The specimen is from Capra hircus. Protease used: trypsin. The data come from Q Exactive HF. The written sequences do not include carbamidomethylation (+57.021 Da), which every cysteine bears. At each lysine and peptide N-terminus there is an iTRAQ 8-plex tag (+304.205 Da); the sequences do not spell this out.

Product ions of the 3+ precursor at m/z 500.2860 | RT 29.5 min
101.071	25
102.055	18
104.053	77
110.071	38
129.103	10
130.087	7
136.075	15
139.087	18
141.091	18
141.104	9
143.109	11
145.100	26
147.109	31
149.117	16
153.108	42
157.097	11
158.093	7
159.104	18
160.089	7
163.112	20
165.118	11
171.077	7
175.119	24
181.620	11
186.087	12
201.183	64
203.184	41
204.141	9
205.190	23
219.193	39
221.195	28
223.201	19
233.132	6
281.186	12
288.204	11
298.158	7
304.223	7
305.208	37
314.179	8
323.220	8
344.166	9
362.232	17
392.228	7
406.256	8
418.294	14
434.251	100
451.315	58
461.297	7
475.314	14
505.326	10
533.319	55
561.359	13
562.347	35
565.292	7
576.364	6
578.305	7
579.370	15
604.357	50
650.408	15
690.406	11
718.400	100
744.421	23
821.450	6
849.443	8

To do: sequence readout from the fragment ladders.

For the precursor at m/z 500.2860 in charge state 3+, the neutral mass is 1497.836 Da.

The y ladder begins at 19.018 (water plus a proton) and is read from the C-terminus:
y1 451.315: +432.297 = K(+304.21)
y2 579.370: +128.055 = Q
y3 650.408: +71.038 = A
End of the y ladder to MH+: 848.44 = a gap of unknown composition

Take a proton (1.007) as the start and read the b series from the N-terminus:
b1 434.251: +433.244 = E with the terminal +304.21
b2 533.319: +99.068 = V
b3 604.357: +71.038 = A
b4 718.400: +114.043 = N
b5 849.443: +131.043 = M
Mass difference, last b ion to MH+ minus H2O: 631.39 = a gap of unknown composition

Match: EVANMAQK, calculated mass 1497.843 Da.

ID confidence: 0.99
Peak identities:
101.071: imm. Q
102.055: imm. E
104.053: imm. M
305.208: whole tag
406.256: a1
434.251: b1
451.315: y1
505.326: a2
533.319: b2
561.359: y2-H2O
562.347: y2-NH3
576.364: a3
579.370: y2
604.357: b3
650.408: y3
690.406: a4
718.400: b4
849.443: b5